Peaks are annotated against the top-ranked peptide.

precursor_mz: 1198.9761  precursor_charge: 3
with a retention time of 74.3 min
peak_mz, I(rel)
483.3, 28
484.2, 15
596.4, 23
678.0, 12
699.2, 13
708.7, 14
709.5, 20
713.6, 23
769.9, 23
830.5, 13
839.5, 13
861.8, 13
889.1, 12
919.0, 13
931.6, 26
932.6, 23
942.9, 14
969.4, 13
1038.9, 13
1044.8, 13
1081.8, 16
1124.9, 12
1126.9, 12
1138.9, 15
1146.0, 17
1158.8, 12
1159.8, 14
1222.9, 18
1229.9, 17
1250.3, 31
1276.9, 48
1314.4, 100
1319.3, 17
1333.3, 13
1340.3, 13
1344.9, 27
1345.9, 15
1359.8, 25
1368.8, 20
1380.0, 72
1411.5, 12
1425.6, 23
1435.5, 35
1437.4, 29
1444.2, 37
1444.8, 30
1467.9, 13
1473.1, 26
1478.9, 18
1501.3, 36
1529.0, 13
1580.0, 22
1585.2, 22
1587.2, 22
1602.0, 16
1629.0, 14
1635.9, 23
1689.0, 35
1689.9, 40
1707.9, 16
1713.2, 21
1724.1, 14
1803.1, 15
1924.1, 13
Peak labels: 931.6 is y9+, 1044.8 is y10+ +I, 1158.8 is y11+ +N, 1229.9 is y12+ +A, 1344.9 is y13+ +D, 1602.0 is y15+ +EK, 1689.0 is y16+ +S, 1444.2 is y27++, 483.3 is b4+, 596.4 is b5+ +I, 709.5 is b6+ +L, 969.4 is b8+ +EM, 678.0 is b11++ +KQE, 1425.6 is b12+ +A, 713.6 is b12++, 769.9 is b13++ +L, 1345.9 is y13+ isotope, 1689.9 is y16+ isotope
ID: [Gln->pyro-Glu]-QLEEILEMKQEALLAAISEKDANIALLELSASK 0.99
Mods: cyclisation to pyroglutamate on the N-terminus
Elemental formula: C158H268N38O54S
Calculated monoisotopic mass: 3593.9114 Da
Mass error: -1.4 ppm
Share of listed intensity explained: 29%
Measured neutral mass: 3593.906 Da

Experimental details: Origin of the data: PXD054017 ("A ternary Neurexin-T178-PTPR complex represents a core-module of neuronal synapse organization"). The study covers Mus musculus and Rattus norvegicus. Sample conditions: material: brain membrane fraction; treatment: affinity purification with anti-NRX1A; method: Orbitrap Elite, CID top10. Peptides were produced with trypsin as the protease. Which fragmentation method? CID. Fragment m/z values are accurate only to about 0.5.